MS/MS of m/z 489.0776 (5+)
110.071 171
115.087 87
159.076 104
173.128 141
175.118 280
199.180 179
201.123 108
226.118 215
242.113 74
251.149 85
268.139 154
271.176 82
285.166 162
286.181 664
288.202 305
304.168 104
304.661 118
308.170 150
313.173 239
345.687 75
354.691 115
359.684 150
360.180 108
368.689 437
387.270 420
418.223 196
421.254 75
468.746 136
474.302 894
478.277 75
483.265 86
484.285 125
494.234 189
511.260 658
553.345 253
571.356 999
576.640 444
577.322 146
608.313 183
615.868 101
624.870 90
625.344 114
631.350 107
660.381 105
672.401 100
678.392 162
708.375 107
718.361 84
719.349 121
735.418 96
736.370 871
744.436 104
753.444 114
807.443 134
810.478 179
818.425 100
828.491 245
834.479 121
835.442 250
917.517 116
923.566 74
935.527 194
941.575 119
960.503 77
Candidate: QRPEPQVTGTVGLHLGVTPSVIR 99%
PTMs: none
Calculated monoisotopic mass: 2440.3550 Da
Precursor error: -1.4 ppm
Ions assigned: y5 (571.356), y4 (474.302), b6 (736.370), y5++ (286.181), b4 (511.260), b6++ (368.689), y3 (387.270), y2 (288.202), y1 (175.118), y5-H2O (553.345), b7 (835.442), y8 (828.491), internal-PQ (226.118), b7++ (418.223), b4-NH3 (494.234), b5 (608.313), y8-H2O (810.478), imm. H (110.071), b2 (285.166), b2-NH3 (268.139), b6-H2O++ (359.684), internal-GLH (308.170), internal-VT-CO (173.128), b8++ (468.746), b15++ (807.443), b6-NH3 (719.349), y9 (941.575), b5++ (304.661), y15++ (753.444), b6-NH3++ (360.180), internal-VT (201.123), a6 (708.375), internal-TG (159.076), y15-H2O++ (744.436), y12-H2O++ (615.868), y6 (672.401), y12++ (624.870), a4 (483.265), internal-LH (251.149), b6-H2O (718.361), y2-NH3 (271.176), internal-GLHL (421.254), y9-H2O (923.566)

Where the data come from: The sample comes from Homo sapiens. Digested with trypsin. Spectra were acquired by HCD fragmentation.